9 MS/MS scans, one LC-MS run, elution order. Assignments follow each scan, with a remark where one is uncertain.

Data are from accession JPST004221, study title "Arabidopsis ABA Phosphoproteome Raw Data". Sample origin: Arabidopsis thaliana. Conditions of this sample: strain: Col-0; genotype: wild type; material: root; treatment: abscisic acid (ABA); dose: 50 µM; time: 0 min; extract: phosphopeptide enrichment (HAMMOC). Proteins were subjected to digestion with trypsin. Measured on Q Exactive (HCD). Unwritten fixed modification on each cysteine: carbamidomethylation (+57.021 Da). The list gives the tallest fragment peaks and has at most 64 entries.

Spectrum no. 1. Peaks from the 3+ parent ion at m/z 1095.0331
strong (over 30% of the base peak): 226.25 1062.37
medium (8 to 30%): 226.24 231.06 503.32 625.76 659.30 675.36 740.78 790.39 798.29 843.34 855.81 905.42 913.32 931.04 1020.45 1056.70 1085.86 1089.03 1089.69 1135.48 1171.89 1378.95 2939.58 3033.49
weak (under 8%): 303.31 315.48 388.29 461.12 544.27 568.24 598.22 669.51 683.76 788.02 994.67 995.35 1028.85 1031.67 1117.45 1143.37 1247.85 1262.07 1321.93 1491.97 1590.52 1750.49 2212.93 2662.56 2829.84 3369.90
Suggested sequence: SVDKNDS(+79.97)N(+0.98)GDDDDDDDDDDDDDDGDDKIK (prob. 0.90)
Assigned peaks: 231.06: int. DD; 388.29: y3; 461.12: int. DDDD; 503.32: y4; 544.27: b5; 568.24: y10 2+; 625.76: y11 2+; 659.30: b6; 675.36: y6; 740.78: y13 2+; 790.39: y7; 798.29: y14 2+; 843.34: b8-H3PO4; 855.81: y15 2+; 905.42: y8; 913.32: y16 2+; 1020.45: y9; 1062.37: parent-H3PO4 3+; 1085.86: y19 2+; 1089.03: parent-H2O 3+; 1117.45: y10-H2O; 1135.48: y10; 1143.37: y20 2+; 1171.89: y21 2+; 1590.52: b15-H3PO4

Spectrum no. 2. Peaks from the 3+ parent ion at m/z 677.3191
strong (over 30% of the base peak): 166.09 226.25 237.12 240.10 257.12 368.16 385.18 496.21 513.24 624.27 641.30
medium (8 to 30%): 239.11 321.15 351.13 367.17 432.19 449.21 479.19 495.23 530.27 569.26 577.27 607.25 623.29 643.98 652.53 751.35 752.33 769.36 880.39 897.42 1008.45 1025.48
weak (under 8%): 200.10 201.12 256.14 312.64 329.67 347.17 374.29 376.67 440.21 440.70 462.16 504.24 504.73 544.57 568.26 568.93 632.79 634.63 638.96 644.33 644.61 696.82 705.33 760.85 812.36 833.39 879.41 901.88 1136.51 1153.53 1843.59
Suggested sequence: QQQQQQQQQQQQQQAF (prob. 0.99)
Assigned peaks: 166.09: y1; 200.10: int. QA; 237.12: y2; 239.11: b2-H2O; 240.10: b2-NH3; 257.12: b2; 347.17: y3-H2O; 367.17: b3-H2O; 368.16: b3-NH3; 385.18: b3; 495.23: b4-H2O; 496.21: b4-NH3; 513.24: b4; 623.29: b5-H2O; 624.27: b5-NH3; 634.63: y15 3+; 641.30: b5; 751.35: b6-H2O; 752.33: b6-NH3; 769.36: b6; 879.41: b7-H2O; 880.39: b7-NH3; 897.42: b7; 1008.45: b8-NH3; 1025.48: b8; 1136.51: b9-NH3; 1153.53: b9

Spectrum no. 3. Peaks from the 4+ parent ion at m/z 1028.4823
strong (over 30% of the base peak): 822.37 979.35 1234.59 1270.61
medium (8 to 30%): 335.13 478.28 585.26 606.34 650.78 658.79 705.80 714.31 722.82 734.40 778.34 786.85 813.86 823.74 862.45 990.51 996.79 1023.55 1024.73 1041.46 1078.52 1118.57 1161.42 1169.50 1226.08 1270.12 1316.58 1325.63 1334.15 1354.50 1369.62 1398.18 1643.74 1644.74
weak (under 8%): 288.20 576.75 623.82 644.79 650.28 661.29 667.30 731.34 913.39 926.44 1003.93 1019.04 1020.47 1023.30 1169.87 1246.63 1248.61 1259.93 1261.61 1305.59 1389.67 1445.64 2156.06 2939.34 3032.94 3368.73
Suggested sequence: GNYAQNHQQQFQQAPSQPHQYQQQQQQQQQW(+3.99)LR (prob. 0.90)
Assigned peaks: 288.20: y2; 335.13: b3; 478.28: y3; 576.75: b10-NH3 2+; 585.26: b10 2+; 606.34: y4; 623.82: y9 2+; 650.28: b11-NH3 2+; 658.79: b11 2+; 714.31: b12-NH3 2+; 722.82: b12 2+; 734.40: y5; 778.34: b13-NH3 2+; 786.85: b13 2+; 813.86: b14-NH3 2+; 822.37: b14 2+; 862.45: y6; 913.39: b8; 990.51: y7; 1041.46: b9; 1078.52: y16 2+; 1118.57: y8; 1169.50: b10; 1226.08: y19-NH3 2+; 1234.59: y19 2+; 1246.63: y9; 1261.61: y20-NH3 2+; 1270.12: y20 2+; 1270.61: y20 2+ iso1; 1316.58: b11; 1325.63: y21-NH3 2+; 1334.15: y21 2+; 1389.67: y22-NH3 2+; 1398.18: y22 2+; 1643.74: b14; 1644.74: b14 iso1; 2156.06: y16

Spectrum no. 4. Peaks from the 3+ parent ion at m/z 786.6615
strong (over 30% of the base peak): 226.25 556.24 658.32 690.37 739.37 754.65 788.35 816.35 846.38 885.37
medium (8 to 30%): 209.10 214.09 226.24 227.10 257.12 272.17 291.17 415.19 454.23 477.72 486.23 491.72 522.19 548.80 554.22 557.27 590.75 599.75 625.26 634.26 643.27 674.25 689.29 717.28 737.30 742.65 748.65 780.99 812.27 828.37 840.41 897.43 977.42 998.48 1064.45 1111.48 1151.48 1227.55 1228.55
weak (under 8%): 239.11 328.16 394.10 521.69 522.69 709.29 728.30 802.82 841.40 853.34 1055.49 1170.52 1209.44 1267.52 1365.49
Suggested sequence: FM(+15.99)CQGGDFTAGN(+0.98)GTGGESIYGSK (prob. 0.90)
Assigned peaks: 291.17: y3; 454.23: y4; 780.99: parent-NH3 3+; 812.27: b7; 840.41: y8; 897.43: y9; 998.48: y10; 1055.49: y11; 1170.52: y12; 1227.55: y13; 1228.55: y13 iso1

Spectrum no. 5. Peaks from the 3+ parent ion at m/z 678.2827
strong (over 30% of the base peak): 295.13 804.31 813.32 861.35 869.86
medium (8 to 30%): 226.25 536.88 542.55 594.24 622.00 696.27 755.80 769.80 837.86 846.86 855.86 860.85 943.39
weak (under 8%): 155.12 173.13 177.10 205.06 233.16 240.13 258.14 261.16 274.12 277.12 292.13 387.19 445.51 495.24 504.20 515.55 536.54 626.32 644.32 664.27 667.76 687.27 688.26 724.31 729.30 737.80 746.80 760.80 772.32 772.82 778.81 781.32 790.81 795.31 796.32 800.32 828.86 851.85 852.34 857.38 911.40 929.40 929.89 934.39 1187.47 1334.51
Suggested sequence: KEEKEES(-18.01)DDDM(+15.99)GFSLFE (prob. 0.40); else KEEKEESD(-18.01)DDM(+15.99)GFSLFE (prob. 0.20); else KEEKEESDD(-18.01)DM(+15.99)GFSLFE (prob. 0.20); else KEEKEE(-18.01)SDDDM(+15.99)GFSLFE (prob. 0.10)
Assigned peaks for the first candidate: 205.06: int. M(+15.99)G; 233.16: int. LF-CO; 240.13: b2-H2O; 258.14: b2; 261.16: int. LF; 274.12: int. GFS-H2O; 277.12: y2-H2O; 292.13: int. GFS; 295.13: y2; 387.19: b3; 495.24: y4; 594.24: b10 2+; 626.32: b5-H2O; 644.32: b5; 667.76: b11 2+; 687.27: b12-H2O 2+; 696.27: b12 2+; 760.80: b13-H2O 2+; 769.80: b13 2+; 804.31: b14-H2O 2+; 813.32: b14 2+; 860.85: b15-H2O 2+; 861.35: b15-H2O 2+ iso1; 869.86: b15 2+; 934.39: b16-H2O 2+; 943.39: b16 2+; 1187.47: b10; 1334.51: b11

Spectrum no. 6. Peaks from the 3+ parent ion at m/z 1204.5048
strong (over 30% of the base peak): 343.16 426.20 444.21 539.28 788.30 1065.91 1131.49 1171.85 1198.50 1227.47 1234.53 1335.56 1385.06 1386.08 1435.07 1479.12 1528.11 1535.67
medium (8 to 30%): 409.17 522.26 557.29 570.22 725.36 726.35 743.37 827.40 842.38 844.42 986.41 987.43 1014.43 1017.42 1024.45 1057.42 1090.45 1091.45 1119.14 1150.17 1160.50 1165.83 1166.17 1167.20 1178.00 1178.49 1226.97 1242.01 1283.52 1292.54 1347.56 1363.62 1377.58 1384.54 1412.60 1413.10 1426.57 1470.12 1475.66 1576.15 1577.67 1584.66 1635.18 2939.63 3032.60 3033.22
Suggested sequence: DNLTLWTSDIS(+79.97)EEGGDDAHKTN(+0.98)GSAKPGAGGDDAE (prob. 0.90)
Assigned peaks: 343.16: b3; 426.20: b4-H2O; 444.21: b4; 539.28: b5-H2O; 557.29: b5; 725.36: b6-H2O; 726.35: b6-NH3; 743.37: b6; 788.30: y9; 827.40: b7-NH3; 842.38: y18 2+; 844.42: b7; 987.43: y11; 1014.43: y22 2+; 1090.45: y32 3+; 1131.49: y13; 1171.85: parent-H3PO4 3+; 1198.50: parent-H2O 3+; 1226.97: y25 2+; 1234.53: y26-H3PO4 2+; 1283.52: y26 2+; 1335.56: y28-H3PO4 2+; 1347.56: y15; 1363.62: b26-H3PO4 2+; 1384.54: y28 2+; 1386.08: y29-H3PO4 2+; 1412.60: b26 2+; 1413.10: b26 2+ iso1; 1426.57: y29-NH3 2+; 1435.07: y29 2+; 1475.66: y16; 1479.12: y30-H3PO4 2+; 1528.11: y30 2+; 1535.67: y31-H3PO4 2+; 1576.15: y31-NH3 2+; 1584.66: b13; 1635.18: y32 2+

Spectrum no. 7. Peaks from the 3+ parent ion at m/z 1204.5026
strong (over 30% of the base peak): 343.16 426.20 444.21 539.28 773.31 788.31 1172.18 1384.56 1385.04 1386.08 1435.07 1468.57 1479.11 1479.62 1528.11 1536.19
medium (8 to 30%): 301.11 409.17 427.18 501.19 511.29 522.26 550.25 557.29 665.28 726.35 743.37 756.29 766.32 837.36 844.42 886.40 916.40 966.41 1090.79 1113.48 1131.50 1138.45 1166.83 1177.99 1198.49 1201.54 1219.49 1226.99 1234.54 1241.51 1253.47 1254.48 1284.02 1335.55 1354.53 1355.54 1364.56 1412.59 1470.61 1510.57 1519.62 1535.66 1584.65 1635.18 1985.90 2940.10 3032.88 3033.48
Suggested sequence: DNLTLWTS(+79.97)DISEEGGDDAHKTN(+0.98)GSAKPGAGGDDAE (prob. 0.90)
Assigned peaks: 301.11: int. AGGD; 343.16: b3; 426.20: b4-H2O; 427.18: b4-NH3; 444.21: b4; 539.28: b5-H2O; 557.29: b5; 665.28: y15-H2O 2+; 726.35: b6-NH3; 743.37: b6; 788.31: y9; 844.42: b7; 916.40: y10; 1113.48: y13-H2O; 1131.50: y13; 1177.99: y25-H2O 2+; 1198.49: parent-H2O 3+; 1234.54: y26-H2O 2+; 1335.55: y28-H3PO4 2+; 1384.56: y28 2+; 1386.08: y29-H3PO4 2+; 1412.59: b26 2+; 1435.07: y29 2+; 1479.11: y30-H3PO4 2+; 1479.62: y30-H3PO4 2+ iso1; 1528.11: y30 2+; 1535.66: y31-H3PO4 2+; 1584.65: b13; 1635.18: y32 2+

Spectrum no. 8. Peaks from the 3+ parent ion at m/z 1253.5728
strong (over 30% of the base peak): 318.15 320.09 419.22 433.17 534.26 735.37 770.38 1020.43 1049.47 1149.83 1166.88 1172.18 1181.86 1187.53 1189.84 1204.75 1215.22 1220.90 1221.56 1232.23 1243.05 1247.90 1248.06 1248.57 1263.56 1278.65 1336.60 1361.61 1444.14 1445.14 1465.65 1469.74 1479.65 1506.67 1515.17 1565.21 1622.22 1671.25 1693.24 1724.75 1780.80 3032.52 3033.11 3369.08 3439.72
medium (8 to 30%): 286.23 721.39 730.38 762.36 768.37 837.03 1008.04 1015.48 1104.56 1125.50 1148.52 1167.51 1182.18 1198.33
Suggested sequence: VVIGM(+15.99)DVAASEFYSEDKTYDLNFKEENNN(+0.98)GSQK (prob. 0.90)
Assigned peaks: 318.15: int. IGM(+15.99); 320.09: int. GM(+15.99)D; 419.22: y4; 433.17: int. IGM(+15.99)D; 534.26: y5; 730.38: b7; 1015.48: y17 2+; 1020.43: y9; 1148.52: y10; 1149.83: y30 3+; 1187.53: y31 3+; 1247.90: parent-NH3 3+; 1444.14: y24 2+; 1479.65: y25 2+; 1506.67: y26-NH3 2+; 1515.17: y26 2+; 1622.22: y28 2+; 1780.80: y31 2+

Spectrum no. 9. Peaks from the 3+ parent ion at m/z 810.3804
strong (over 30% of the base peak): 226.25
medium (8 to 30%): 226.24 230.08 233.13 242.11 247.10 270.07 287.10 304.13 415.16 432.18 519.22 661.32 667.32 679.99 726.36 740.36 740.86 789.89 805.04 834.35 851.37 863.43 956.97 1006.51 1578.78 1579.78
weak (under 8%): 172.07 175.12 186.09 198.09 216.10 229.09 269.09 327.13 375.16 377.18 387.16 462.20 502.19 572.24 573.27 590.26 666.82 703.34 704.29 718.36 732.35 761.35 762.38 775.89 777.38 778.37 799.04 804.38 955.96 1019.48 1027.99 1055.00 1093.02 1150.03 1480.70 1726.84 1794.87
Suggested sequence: SGPYGQIFRPDNFVFGQSGAGNN (prob. 0.99)
Assigned peaks: 172.07: int. GN; 186.09: int. GQ; 198.09: int. QS-H2O; 216.10: int. QS; 229.09: y2-H2O; 230.08: y2-NH3; 242.11: b3; 247.10: y2; 287.10: y3-NH3; 304.13: y3; 327.13: int. PDN; 375.16: y4; 387.16: b4-H2O; 415.16: y5-NH3; 432.18: y5; 462.20: b5; 502.19: y6-NH3; 519.22: y6; 572.24: b6-H2O; 573.27: int. PDNFV; 590.26: b6; 666.82: b12 2+; 703.34: b7; 704.29: y8; 740.36: b13 2+; 740.86: b13 2+ iso1; 789.89: b14 2+; 804.38: parent-H2O 3+; 834.35: y9-NH3; 851.37: y9; 863.43: b15 2+; 955.96: b17 2+; 1006.51: b9; 1019.48: b19-NH3 2+; 1027.99: b19 2+; 1055.00: b20-NH3 2+; 1578.78: b14; 1579.78: b14 iso1